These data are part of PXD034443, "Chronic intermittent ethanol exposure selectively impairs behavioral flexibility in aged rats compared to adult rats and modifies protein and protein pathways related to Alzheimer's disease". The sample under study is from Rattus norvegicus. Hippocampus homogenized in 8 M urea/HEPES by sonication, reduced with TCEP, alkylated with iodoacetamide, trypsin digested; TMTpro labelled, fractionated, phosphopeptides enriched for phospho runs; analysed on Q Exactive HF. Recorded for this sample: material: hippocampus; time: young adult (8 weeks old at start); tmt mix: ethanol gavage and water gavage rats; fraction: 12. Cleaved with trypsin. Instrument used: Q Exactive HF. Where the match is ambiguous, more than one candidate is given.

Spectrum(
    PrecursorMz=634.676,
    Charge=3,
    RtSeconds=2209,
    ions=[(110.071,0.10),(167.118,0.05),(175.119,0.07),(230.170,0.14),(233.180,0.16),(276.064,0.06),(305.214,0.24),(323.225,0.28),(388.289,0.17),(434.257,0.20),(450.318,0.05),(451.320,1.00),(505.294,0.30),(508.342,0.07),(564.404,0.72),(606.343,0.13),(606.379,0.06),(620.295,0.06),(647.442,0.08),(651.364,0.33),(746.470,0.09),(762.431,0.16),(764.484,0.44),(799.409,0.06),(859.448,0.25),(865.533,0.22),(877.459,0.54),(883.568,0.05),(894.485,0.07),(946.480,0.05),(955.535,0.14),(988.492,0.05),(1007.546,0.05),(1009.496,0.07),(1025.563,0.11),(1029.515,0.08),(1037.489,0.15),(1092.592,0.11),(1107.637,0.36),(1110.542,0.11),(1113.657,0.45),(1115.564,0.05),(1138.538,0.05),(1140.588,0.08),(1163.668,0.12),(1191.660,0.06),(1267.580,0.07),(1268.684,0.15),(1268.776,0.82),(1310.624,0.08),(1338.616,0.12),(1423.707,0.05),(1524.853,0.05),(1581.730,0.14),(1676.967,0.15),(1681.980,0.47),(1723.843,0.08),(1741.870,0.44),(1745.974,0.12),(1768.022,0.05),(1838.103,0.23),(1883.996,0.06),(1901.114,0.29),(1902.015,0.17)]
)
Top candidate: EAEK(+304.21)DC(+57.02)TEALK(+304.21) [0.99]
Monoisotopic mass: 1901.0061 Da
Cleavages seen: 7 of 10
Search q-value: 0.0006
Species: Rattus norvegicus
Neutral mass: 1901.006 Da
Residues the ladder does not order: E1-K4
Peaks accounted for: 451.320 = y1, 564.404 = y2, 764.484 = y4, 865.533 = y5, 1025.563 = y6, 1140.588 = y7, 762.431 = b4, 877.459 = b5, 1037.489 = b6, 1138.538 = b7, 1267.580 = b8, 1338.616 = b9, 746.470 = y4-H2O, 1007.546 = y6-H2O, 859.448 = b5-H2O, 1009.496 = a6, 1110.542 = a7, 1310.624 = a9, 1902.015 = precursor, 305.214 = tag ion